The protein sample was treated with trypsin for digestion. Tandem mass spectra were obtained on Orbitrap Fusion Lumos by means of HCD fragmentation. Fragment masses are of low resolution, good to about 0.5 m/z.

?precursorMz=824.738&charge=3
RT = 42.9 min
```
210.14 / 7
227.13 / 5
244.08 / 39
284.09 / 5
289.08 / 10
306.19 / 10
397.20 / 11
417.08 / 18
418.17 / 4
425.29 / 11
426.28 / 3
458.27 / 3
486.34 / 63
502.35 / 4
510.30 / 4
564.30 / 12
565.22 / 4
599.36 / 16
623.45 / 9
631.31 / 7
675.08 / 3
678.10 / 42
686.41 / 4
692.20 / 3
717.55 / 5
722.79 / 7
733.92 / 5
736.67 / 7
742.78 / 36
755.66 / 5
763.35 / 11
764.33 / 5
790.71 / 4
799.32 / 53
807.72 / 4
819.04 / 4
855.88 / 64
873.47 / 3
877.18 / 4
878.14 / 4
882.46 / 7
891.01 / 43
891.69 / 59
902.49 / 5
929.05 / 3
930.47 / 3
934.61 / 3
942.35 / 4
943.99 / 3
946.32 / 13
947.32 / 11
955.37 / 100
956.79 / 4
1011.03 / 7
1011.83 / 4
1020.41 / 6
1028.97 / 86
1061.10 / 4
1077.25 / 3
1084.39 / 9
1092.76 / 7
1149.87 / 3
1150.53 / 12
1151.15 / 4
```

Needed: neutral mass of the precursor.
2471.192 Da, found by subtracting 1.00728 from the m/z and multiplying the difference by 3.

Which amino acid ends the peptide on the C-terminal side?
Arginine [R].

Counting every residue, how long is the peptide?
Residues: 20.

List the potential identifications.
{"[+42.0106]-MDQFQALIEPARQFSKDSYR": "confident"}

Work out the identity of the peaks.
289.08 [b2], 417.08 [b3], 418.17 [b3 13C], 425.29 [y3], 426.28 [y3 13C], 564.30 [b4], 565.22 [b4 13C], 599.36 [b10-H2O(2+)], 678.10 [y11(2+)], 742.78 [y12(2+)], 763.35 [b6], 764.33 [b6 13C], 799.32 [y13(2+)], 855.88 [y14(2+)], 891.01 [y15(2+)], 902.49 [y7], 955.37 [y16(2+)], 1028.97 [y17(2+)], 1092.76 [y18(2+)], 1150.53 [y19(2+)]

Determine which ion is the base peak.
At m/z 955.37: y16(2+), corresponding to the last 16 residues (QALIEPARQFSKDSYR), charge 2+.

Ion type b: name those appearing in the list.
b2, b3, b4 and b6.